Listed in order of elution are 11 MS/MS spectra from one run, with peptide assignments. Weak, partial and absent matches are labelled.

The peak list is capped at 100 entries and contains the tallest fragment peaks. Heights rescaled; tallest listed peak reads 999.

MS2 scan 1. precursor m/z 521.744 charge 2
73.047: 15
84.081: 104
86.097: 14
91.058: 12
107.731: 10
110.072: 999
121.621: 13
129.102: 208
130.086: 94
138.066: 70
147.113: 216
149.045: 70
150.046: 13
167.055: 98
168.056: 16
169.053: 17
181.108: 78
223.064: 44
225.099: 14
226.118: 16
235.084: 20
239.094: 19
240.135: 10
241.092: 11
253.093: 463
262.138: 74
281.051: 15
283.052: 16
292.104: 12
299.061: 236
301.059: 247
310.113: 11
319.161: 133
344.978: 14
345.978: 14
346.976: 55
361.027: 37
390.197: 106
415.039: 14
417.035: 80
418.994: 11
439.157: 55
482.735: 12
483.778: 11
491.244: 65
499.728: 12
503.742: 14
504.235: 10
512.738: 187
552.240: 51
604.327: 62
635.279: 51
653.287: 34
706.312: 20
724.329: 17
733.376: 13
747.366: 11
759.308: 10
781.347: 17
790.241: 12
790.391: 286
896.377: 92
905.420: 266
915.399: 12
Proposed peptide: unassigned
Neutral mass: 1041.473 Da

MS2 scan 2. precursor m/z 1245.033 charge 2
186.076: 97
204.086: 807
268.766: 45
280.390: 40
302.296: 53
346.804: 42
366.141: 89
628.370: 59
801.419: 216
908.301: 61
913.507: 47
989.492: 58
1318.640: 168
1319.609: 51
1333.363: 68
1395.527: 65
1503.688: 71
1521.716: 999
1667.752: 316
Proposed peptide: no confident match
Neutral mass: 2488.051 Da

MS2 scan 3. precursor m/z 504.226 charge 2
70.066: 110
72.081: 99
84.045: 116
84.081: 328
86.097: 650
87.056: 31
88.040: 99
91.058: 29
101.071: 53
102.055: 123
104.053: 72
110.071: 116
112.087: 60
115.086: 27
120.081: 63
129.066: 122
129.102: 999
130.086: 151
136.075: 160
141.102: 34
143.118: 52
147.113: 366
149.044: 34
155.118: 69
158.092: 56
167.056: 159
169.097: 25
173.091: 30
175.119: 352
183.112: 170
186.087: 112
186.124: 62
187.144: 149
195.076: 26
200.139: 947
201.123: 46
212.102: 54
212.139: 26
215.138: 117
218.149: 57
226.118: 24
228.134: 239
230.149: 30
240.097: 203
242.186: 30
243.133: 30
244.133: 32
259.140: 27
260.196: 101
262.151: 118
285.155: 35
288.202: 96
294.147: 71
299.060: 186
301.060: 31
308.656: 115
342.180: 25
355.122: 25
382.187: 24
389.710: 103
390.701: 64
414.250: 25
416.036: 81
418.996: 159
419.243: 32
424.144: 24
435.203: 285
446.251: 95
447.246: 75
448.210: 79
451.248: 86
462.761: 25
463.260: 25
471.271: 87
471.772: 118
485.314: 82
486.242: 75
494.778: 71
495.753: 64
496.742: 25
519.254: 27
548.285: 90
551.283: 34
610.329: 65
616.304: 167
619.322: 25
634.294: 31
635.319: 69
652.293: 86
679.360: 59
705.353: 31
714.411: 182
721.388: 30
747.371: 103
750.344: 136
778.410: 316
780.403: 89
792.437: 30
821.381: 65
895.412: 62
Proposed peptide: EQDSLGC[+57.0215]AK (probable)
Mods: carbamidomethylation on C7 | Calculated mass: 1006.4390 Da | Neutral mass: 1006.437 Da
Peak labels: imm E-H2O = 84.045 | imm K-NH3 = 84.081 | imm L/I = 86.097 | imm D = 88.040 | imm Q = 101.071 | a1 = 102.055 | y1-H2O = 129.102 | y1-NH3 = 130.086 | y1 = 147.113 | y2-H2O = 200.139 | y2-NH3 = 201.123 | y2 = 218.149 | b2-H2O = 240.097 | b3-H2O = 355.122 | y4 = 435.203 | y5 = 548.285 | y6 = 635.319 | y7 = 750.344

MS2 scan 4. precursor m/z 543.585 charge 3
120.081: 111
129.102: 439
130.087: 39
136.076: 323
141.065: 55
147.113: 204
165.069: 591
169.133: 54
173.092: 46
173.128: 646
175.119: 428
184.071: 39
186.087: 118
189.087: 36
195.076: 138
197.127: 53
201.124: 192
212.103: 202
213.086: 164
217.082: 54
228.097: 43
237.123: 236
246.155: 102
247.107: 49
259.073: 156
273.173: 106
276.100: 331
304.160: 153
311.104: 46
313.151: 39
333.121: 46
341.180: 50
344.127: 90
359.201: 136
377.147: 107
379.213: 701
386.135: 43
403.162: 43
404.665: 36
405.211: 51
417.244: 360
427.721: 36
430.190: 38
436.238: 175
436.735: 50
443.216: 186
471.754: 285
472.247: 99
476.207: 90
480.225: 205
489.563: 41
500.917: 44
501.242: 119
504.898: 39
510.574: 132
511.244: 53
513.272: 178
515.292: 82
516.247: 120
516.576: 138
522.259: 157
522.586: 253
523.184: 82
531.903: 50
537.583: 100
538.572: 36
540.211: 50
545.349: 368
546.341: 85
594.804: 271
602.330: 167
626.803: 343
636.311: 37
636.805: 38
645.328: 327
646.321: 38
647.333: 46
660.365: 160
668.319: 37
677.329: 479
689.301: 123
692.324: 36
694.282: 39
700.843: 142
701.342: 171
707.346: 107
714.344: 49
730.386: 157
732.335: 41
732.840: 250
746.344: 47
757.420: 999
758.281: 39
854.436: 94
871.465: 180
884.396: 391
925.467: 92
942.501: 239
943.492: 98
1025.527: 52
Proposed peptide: M[+15.9949]QTYM[+15.9949]ANPDKIER (confident)
Mods: oxidation on M1 and oxidation on M5 | Calculated mass: 1627.7334 Da | Neutral mass: 1627.733 Da
Peak labels: imm Y = 136.076 | y1 = 175.119 | internal AN = 186.087 | b2-CH4SO = 212.103 | internal PD = 213.086 | b2-NH3 = 259.073 | y4^2 = 273.173 | b2 = 276.100 | y2 = 304.160 | internal YM[+15.9949] = 311.104 | b3-CH4SO = 313.151 | internal M[+15.9949]AN = 333.121 | internal PDK = 341.180 | b3 = 377.147 | y6^2 = 379.213 | y3 = 417.244 | y7-NH3^2 = 427.721 | y7^2 = 436.238 | y8^2 = 471.754 | b4-NH3 = 523.184 | precursor-H2O^3 = 537.583 | b4 = 540.211 | y10-CH4SO^2 = 594.804 | y10^2 = 626.803 | y11-CH4SO^2 = 645.328 | y5 = 660.365 | y11-H2O^2 = 668.319 | y11^2 = 677.329 | b6-CH4SO = 694.282 | y12-NH3^2 = 732.840 | y6 = 757.420 | b6 = 758.281 | y7-NH3 = 854.436 | y7 = 871.465 | y8-NH3 = 925.467 | y8 = 942.501

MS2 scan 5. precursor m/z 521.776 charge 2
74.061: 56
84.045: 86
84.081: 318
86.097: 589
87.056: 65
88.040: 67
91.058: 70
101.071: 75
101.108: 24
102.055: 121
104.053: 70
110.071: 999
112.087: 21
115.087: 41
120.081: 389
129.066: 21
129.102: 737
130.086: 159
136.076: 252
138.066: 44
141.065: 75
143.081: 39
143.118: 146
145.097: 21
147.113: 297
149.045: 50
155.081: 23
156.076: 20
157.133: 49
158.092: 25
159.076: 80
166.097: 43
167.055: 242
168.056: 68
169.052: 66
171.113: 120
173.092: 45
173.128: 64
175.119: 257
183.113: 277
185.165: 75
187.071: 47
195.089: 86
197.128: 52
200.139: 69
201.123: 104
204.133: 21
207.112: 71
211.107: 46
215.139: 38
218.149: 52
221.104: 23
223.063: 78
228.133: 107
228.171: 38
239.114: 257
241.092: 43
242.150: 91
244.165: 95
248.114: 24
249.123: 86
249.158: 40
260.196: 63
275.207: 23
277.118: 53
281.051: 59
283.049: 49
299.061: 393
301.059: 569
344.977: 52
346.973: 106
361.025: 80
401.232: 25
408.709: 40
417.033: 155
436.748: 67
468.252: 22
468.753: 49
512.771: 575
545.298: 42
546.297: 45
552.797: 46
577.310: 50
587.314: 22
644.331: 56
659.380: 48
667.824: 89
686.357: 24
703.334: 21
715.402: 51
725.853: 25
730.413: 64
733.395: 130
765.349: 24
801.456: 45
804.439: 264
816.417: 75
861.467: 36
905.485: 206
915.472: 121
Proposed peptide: HTAGVLSMAR (likely)
Neutral mass: 1041.537 Da
Peak labels: imm T = 74.061 | imm L/I = 86.097 | imm M = 104.053 | imm H = 110.071 | imm R-NH3 = 112.087 | y1-NH3 = 158.092 | y1 = 175.119 | b2-H2O = 221.104 | internal AGV = 228.133 | b2 = 239.114 | precursor-H2O^2 = 512.771 | y5 = 577.310 | y7 = 733.395 | y8 = 804.439 | y9 = 905.485

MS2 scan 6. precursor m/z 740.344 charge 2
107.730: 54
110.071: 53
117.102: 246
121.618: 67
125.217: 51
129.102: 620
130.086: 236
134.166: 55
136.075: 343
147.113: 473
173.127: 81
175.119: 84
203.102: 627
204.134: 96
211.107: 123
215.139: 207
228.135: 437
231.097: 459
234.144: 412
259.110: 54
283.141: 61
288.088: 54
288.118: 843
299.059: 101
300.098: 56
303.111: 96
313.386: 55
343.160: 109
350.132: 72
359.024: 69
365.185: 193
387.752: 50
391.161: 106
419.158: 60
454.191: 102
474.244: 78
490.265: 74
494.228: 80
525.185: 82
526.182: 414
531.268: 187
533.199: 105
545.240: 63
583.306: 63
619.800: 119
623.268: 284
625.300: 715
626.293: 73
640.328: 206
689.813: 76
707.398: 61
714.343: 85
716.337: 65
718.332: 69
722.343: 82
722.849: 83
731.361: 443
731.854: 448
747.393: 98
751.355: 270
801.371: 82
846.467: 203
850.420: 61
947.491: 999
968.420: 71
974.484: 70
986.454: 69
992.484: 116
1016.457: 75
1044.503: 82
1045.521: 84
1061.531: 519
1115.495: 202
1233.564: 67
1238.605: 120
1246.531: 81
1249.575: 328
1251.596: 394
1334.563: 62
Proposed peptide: TEGMNPVKEEMSK (confident)
Mods: none | Calculated mass: 1478.6745 Da | Neutral mass: 1478.673 Da
Peak labels: y1-H2O = 129.102 | y1-NH3 = 130.086 | y1 = 147.113 | a2 = 203.102 | b2 = 231.097 | y2 = 234.144 | b3 = 288.118 | internal GMN = 303.111 | y3 = 365.185 | a4 = 391.161 | b4 = 419.158 | y8^2 = 474.244 | y4 = 494.228 | y9^2 = 531.268 | b5 = 533.199 | internal PVKEE = 583.306 | y5 = 623.268 | y11^2 = 625.300 | y12^2 = 689.813 | internal PVKEEM = 714.343 | y6 = 751.355 | y7 = 850.420 | y8 = 947.491 | b9 = 986.454 | y9-NH3 = 1044.503 | y9 = 1061.531 | b10 = 1115.495 | b11 = 1246.531 | y11 = 1249.575

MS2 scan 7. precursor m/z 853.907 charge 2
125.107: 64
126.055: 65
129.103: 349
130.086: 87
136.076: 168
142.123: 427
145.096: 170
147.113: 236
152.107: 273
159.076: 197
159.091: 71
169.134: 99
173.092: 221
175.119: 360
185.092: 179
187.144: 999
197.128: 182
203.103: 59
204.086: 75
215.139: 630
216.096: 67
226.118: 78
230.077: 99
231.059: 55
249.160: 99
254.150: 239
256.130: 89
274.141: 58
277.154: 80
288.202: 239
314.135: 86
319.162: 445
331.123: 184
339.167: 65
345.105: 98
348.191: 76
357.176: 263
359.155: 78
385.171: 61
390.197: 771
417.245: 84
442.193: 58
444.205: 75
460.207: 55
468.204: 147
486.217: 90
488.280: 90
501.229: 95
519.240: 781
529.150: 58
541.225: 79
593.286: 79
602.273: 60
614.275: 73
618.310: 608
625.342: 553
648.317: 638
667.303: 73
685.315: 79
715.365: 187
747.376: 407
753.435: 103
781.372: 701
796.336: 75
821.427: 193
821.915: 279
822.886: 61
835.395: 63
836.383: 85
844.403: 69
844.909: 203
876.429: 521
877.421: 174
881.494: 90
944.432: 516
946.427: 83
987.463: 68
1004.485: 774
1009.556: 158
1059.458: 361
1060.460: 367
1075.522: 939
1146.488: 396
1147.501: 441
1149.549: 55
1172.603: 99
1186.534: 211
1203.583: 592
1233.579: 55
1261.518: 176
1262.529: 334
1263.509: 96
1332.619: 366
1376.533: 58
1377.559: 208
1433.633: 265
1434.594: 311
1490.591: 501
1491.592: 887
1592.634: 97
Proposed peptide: none found
Neutral mass: 1705.799 Da

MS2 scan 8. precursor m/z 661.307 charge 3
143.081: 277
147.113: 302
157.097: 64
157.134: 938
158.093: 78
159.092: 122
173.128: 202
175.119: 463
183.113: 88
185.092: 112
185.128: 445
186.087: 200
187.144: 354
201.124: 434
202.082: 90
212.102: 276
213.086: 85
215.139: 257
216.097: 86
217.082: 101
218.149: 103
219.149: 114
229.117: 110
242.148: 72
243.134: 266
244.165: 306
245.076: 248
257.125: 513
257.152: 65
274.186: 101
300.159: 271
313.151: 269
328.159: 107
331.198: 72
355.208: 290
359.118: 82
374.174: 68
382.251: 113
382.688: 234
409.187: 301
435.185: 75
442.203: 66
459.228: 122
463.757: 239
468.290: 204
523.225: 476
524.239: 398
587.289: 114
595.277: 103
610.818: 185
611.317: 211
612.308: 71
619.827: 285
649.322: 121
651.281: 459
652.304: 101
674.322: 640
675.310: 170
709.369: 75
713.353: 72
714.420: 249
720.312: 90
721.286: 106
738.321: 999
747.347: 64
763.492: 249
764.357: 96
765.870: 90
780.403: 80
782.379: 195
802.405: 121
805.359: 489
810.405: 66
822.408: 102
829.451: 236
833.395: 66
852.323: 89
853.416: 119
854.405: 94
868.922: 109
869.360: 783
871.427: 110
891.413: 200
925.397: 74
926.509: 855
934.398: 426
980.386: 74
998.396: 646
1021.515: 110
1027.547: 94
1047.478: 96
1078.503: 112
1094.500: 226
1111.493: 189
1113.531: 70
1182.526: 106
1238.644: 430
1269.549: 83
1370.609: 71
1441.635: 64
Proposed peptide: AANAGGVATSALEMSQNSM[+15.9949]R (confident)
Mods: oxidation on M19 | Calculated mass: 1980.8993 Da | Neutral mass: 1980.899 Da
Peak labels: b2 = 143.081 | y1-NH3 = 158.093 | y1 = 175.119 | internal AGG = 186.087 | b3 = 257.125 | b4 = 328.159 | internal LEM = 374.174 | y3 = 409.187 | y7^2 = 435.185 | b6 = 442.203 | y4-CH4SO = 459.228 | y4 = 523.225 | b7-NH3 = 524.239 | y5-CH4SO = 587.289 | b8-NH3 = 595.277 | b8 = 612.308 | y5 = 651.281 | y6-CH4SO = 674.322 | b9 = 713.353 | y6-H2O = 720.312 | y6-NH3 = 721.286 | y6 = 738.321 | b10-H2O = 782.379 | y7-CH4SO = 805.359 | y7-NH3 = 852.323 | b11-H2O = 853.416 | b11-NH3 = 854.405 | y7 = 869.360 | b11 = 871.427 | y8-CH4SO = 934.398 | y8-H2O = 980.386 | y8 = 998.396 | y9 = 1111.493 | b13 = 1113.531 | y10 = 1182.526 | y11 = 1269.549 | y12 = 1370.609 | y13 = 1441.635

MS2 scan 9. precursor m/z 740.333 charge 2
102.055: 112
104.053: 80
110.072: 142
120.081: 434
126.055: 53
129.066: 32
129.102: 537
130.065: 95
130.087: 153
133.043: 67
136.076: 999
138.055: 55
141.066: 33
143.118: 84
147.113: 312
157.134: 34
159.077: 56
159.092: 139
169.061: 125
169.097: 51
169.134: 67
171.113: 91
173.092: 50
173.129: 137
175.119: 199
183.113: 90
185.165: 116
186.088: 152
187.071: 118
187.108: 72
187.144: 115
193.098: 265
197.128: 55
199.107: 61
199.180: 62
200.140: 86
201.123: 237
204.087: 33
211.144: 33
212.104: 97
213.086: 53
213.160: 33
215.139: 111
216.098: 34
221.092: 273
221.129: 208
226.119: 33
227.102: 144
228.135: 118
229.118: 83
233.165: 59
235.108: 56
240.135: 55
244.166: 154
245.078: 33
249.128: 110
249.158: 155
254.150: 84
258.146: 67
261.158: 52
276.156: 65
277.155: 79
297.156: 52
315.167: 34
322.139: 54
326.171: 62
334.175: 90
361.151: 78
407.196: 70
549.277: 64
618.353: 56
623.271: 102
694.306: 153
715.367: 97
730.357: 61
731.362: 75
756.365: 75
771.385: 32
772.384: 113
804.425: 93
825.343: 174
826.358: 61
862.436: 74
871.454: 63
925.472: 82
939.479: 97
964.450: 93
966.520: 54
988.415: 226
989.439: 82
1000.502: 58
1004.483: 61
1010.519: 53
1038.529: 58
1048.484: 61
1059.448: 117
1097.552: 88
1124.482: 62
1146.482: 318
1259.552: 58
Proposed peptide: unknown
Neutral mass: 1478.651 Da
Several fragments fit a peptide of similar m/z: AFEHGITPIMC[+57.0215]C[+57.0215]GETLTQR [z=3] - y1 = 175.119 | y5 = 618.353 | b7 = 756.365 | y7 = 804.425 | y8 = 964.450 | b10 = 1097.552 | y9 = 1124.482

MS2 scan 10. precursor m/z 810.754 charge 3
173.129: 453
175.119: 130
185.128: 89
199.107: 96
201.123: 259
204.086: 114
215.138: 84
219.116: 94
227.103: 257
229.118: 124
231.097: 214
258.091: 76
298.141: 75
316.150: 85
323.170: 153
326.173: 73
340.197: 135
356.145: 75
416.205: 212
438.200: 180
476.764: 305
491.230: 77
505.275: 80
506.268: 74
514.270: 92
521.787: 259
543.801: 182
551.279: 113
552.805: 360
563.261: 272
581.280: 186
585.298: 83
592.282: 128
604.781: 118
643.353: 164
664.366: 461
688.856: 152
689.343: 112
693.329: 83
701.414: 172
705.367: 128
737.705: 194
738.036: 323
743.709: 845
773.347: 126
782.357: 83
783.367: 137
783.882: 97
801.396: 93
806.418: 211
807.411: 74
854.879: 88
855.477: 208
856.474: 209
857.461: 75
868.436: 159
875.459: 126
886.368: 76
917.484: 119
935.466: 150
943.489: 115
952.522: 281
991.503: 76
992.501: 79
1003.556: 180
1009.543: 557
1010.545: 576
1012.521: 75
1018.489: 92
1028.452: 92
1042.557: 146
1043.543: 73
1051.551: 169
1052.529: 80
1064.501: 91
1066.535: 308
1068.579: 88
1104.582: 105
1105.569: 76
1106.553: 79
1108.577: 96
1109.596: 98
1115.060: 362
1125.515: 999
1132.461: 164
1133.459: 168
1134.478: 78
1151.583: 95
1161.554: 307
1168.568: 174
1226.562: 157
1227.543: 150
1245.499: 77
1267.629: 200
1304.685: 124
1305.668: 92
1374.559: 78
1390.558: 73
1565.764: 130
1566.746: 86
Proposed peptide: unknown
Neutral mass: 2429.240 Da

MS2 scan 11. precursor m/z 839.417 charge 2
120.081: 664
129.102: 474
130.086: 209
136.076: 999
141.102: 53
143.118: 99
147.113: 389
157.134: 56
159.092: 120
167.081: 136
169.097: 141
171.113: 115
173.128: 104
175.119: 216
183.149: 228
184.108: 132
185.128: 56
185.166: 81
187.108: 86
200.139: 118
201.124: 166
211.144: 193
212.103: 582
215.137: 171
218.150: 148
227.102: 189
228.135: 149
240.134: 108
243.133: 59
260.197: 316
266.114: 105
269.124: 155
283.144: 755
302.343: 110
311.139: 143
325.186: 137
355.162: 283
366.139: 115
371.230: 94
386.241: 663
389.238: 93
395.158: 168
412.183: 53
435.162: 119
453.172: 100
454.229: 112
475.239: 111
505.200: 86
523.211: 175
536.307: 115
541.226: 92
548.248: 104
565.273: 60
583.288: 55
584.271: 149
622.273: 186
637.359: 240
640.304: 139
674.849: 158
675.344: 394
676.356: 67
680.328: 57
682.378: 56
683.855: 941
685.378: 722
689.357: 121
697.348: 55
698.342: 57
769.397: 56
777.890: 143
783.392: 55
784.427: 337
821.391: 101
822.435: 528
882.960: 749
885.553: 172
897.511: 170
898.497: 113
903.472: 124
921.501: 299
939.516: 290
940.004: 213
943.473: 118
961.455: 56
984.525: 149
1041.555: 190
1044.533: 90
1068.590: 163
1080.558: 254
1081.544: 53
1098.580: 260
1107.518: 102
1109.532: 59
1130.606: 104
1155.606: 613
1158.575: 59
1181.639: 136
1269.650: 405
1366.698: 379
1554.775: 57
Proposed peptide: no reliable match
Neutral mass: 1676.819 Da
Several fragments fit a peptide of similar m/z: YFPNGGGSIFTFEIK [z=2] - y1 = 147.113 | y2 = 260.197 | b2 = 311.139 | y3 = 389.238 | y4 = 536.307 | y5 = 637.359 | y6 = 784.427 | y7 = 897.511 | y9 = 1041.555 | y10 = 1098.580 | y11 = 1155.606 | y12 = 1269.650 | y13 = 1366.698

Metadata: The digest was prepared with trypsin.